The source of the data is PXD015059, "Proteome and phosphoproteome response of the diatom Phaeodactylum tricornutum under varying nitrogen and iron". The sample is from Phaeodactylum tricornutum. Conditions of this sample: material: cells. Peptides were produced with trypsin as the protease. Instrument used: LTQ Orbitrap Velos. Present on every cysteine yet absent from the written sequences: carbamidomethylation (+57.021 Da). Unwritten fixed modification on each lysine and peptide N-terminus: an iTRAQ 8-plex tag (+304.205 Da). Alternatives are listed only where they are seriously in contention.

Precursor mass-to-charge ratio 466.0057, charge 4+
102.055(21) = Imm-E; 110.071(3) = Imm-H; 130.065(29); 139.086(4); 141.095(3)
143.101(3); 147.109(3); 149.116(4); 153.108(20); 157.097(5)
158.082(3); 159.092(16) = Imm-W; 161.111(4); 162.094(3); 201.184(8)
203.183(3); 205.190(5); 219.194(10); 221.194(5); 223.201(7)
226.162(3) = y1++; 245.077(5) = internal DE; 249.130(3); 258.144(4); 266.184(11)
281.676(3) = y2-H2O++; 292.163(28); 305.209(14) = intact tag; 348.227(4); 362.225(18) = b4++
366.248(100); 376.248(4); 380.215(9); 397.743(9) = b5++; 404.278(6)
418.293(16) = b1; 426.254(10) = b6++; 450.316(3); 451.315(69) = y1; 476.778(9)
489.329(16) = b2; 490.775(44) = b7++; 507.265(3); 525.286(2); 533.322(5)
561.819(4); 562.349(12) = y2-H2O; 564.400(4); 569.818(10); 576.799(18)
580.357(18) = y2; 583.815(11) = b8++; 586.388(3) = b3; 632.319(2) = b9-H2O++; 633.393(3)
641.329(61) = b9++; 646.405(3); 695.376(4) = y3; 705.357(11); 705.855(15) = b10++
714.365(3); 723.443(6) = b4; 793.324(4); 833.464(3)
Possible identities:
  LAPHAGEWDEK (confident, 99%)
Mods: only the fixed ones; Calculated mass: 1859.9991 Da; Precursor mass error: -2.9 ppm; Backbone bonds with an ion: 10 of 10; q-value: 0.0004; Neutral mass: 1859.994 Da